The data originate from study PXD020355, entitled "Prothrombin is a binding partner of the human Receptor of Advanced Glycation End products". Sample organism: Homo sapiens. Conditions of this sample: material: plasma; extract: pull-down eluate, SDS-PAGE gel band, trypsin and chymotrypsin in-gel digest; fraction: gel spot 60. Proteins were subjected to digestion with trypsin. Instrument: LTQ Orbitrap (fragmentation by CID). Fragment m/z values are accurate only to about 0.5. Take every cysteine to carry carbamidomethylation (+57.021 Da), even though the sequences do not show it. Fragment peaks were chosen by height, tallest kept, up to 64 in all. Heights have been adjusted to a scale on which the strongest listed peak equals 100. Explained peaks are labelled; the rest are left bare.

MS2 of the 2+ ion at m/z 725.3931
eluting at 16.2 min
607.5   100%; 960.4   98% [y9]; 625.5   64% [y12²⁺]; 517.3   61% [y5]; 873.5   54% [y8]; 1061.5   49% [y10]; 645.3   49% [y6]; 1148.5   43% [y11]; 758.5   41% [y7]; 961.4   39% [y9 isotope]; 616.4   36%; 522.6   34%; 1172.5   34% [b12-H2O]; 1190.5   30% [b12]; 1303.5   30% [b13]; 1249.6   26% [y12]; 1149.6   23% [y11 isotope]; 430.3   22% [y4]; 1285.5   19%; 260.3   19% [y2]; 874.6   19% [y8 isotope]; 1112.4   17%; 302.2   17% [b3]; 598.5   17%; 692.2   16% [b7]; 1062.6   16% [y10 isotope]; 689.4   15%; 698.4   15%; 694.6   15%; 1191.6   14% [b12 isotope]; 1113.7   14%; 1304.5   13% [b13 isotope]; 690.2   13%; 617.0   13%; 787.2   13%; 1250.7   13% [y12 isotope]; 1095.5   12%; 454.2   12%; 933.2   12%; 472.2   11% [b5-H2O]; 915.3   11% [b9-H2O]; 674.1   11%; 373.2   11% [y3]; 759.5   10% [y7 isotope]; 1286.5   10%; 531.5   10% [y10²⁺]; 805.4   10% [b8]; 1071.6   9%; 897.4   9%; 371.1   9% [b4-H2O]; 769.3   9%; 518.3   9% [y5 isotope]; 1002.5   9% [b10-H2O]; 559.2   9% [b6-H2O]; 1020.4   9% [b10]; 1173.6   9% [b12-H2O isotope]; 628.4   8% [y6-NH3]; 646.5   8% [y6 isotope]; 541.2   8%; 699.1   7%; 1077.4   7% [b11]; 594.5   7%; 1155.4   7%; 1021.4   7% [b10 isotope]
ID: SLTSTSDLQSGIIK (prob. 0.99)
Modifications: none
Chemical formula: C61H108N16O24
Monoisotopic mass: 1448.7722 Da
Error: -0.4 ppm
Cleavages seen: 12 of 13
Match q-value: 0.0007
Organism: Homo sapiens
Observed mass: 1448.772 Da
Cleavage: one end was not made by the enzyme
Residues the ladder does not order: S1-L2